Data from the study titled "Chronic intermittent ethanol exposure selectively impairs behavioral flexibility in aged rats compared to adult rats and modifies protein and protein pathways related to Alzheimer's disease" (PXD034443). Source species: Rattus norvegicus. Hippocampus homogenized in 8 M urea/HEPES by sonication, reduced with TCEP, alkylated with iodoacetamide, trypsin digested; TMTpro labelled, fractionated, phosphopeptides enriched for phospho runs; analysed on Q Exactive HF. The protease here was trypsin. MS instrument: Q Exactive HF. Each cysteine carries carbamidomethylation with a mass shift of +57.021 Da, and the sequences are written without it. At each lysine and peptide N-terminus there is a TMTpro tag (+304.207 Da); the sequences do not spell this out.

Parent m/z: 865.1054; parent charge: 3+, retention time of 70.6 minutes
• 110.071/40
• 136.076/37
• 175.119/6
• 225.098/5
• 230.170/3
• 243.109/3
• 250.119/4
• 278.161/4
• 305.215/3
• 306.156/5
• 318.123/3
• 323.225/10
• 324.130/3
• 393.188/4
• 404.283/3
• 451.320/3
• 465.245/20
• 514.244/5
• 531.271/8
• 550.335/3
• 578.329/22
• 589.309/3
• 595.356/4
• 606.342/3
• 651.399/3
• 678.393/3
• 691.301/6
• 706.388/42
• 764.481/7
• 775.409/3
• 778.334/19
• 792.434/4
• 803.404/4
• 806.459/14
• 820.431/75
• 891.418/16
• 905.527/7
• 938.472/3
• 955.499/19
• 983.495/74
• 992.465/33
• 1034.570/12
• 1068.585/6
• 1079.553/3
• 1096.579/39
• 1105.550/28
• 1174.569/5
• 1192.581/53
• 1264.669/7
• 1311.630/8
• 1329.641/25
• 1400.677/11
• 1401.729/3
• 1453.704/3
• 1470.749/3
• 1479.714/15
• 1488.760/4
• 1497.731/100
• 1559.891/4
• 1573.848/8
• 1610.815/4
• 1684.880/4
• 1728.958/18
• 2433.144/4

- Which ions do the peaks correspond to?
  [(1497.731, "y13"), (820.431, "b4"), (983.495, "b5"), (1192.581, "y10"), (706.388, "b3"), (110.071, "H immonium"), (1096.579, "b6"), (136.076, "Y immonium"), (992.465, "y8"), (1105.550, "y9"), (1329.641, "y11"), (578.329, "b2"), (465.245, "b1"), (778.334, "y6"), (955.499, "a5"), (891.418, "y7"), (1479.714, "y13-H2O"), (1400.677, "y12"), (531.271, "y4"), (1311.630, "y11-H2O"), (1264.669, "b8"), (691.301, "y5"), (1068.585, "a6"), (175.119, "y1"), (306.156, "int(PAH)"), (225.098, "int(HS)"), (514.244, "y4-NH3"), (1174.569, "y10-H2O"), (792.434, "a4"), (1488.760, "b10"), (1610.815, "y14"), (1684.880, "b12-H2O"), (393.188, "int(PAHS)"), (803.404, "b4-NH3"), (550.335, "a2"), (305.215, "intact tag"), (1470.749, "b10-H2O"), (243.109, "int(QN)"), (1401.729, "b9"), (678.393, "a3"), (1079.553, "b6-NH3"), (318.123, "y2-NH3")]

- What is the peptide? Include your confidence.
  {"CLQNYIPAHSLTLSCPVCR": "high, 99%"}

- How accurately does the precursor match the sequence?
  The calculated m/z comes out at 865.1051, for an error of +0.3 ppm.

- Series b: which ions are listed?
  b1, b2, b3, b4, b5, b6, b8, b9 and b10.

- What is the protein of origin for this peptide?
  Tripartite motif-containing protein 2 (Trim2, D3ZQG6), residues 46 to 64.